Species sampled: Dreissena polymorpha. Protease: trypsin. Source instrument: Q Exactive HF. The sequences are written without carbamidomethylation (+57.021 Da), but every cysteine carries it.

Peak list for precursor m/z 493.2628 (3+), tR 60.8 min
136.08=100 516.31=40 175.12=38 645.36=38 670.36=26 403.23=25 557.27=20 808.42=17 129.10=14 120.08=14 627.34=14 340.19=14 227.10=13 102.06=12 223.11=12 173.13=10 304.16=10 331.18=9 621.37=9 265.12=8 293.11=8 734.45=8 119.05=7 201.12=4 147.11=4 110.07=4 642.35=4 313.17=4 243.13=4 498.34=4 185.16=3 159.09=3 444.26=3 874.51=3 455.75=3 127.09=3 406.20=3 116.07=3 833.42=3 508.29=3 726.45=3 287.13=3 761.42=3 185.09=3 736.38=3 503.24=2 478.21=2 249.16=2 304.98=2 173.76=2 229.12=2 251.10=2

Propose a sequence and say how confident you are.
{"KAMPELYELVER": "confident"}

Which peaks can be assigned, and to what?
136.08 Imm-Y | 516.31 y4+ | 175.12 y1+ | 645.36 y5+ | 670.36 b6+ | 403.23 y3+ | 557.27 b5+ | 808.42 y6+ | 627.34 y5-H2O+ | 340.19 int PEL | 227.10 int PE | 102.06 Imm-E | 304.16 y2+ | 331.18 b3+ | 265.12 int YE-CO | 293.11 int YE | 201.12 int VE-CO | 313.17 b3-H2O+ | 243.13 int EL | 406.20 int ELY | 833.42 b7+ | 287.13 y2-NH3+ | 229.12 int VE

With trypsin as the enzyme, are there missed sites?
Cleavage was missed after K1, for a total of 1.